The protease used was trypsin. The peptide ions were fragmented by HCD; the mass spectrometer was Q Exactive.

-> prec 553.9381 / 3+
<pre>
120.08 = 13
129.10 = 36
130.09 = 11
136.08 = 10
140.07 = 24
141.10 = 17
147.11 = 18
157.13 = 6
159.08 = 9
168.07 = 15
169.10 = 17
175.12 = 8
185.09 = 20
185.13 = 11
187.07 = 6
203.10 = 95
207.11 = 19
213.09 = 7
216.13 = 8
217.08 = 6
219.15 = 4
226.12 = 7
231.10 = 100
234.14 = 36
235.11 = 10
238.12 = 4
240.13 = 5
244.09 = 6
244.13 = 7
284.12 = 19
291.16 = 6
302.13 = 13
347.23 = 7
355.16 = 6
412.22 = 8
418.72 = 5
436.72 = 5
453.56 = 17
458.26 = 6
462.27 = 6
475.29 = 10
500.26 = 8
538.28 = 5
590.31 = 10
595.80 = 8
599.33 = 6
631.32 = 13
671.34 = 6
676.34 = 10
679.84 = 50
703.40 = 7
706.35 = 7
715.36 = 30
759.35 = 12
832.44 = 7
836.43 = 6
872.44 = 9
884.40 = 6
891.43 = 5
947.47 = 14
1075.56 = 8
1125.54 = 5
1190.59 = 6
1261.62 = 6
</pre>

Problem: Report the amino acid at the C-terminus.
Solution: Lysine, K.

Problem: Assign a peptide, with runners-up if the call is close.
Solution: TEAPADKDELDQISK
Probability correct: 0.90

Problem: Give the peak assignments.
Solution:
m/z 129.10: y1-H2O
m/z 130.09: y1-NH3
m/z 141.10: int(AP-CO)
m/z 147.11: y1
m/z 159.08: int(AD-CO)
m/z 169.10: int(AP)
m/z 187.07: int(AD)
m/z 203.10: a2
m/z 213.09: b2-H2O
m/z 216.13: y2-H2O
m/z 231.10: b2
m/z 234.14: y2
m/z 240.13: int(APA)
m/z 244.09: int(DQ)
m/z 244.13: int(DK)
m/z 284.12: b3-H2O
m/z 302.13: b3
m/z 347.23: y3
m/z 355.16: int(APAD)
m/z 412.22: int(PADK)
m/z 453.56: y12³⁺
m/z 458.26: y4-NH3
m/z 475.29: y4
m/z 538.28: y9²⁺
m/z 590.31: y5
m/z 595.80: y10²⁺
m/z 631.32: y11²⁺
m/z 679.84: y12²⁺
m/z 703.40: y6
m/z 706.35: y13-H2O²⁺
m/z 715.36: y13²⁺
m/z 832.44: y7
m/z 947.47: y8
m/z 1075.56: y9
m/z 1190.59: y10
m/z 1261.62: y11